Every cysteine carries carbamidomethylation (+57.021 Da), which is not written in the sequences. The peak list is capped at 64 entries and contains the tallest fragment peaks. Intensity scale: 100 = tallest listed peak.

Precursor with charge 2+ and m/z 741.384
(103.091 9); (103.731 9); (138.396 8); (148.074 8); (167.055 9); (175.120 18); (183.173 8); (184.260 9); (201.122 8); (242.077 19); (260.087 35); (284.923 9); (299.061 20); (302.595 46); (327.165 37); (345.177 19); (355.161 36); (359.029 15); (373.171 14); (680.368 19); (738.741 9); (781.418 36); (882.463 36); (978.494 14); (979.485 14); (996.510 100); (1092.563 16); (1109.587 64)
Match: GDSIINTTSTVAFR
Match probability: 0.99
Chemical formula: C63H104N18O23; Explained intensity: 70%; Bonds covered: 7 of 13; Neutral mass: 1480.753 Da
Annotated peaks: 175.120 -> y1 | 201.122 -> internal SI | 242.077 -> b3-H2O | 260.087 -> b3 | 345.177 -> a4 | 355.161 -> b4-H2O | 373.171 -> b4 | 680.368 -> y6 | 781.418 -> y7 | 882.463 -> y8 | 978.494 -> y9-H2O | 979.485 -> y9-NH3 | 996.510 -> y9 | 1092.563 -> y10-NH3 | 1109.587 -> y10

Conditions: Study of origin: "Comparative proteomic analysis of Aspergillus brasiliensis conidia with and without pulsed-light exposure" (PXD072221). Species of origin: Aspergillus brasiliensis CBS 101740. Experimental condition: strain: CBS 101740; material: conidia; treatment: untreated control; dose: 0 J/cm2. Enzyme used for proteolysis: trypsin. Instrument = Q Exactive HF.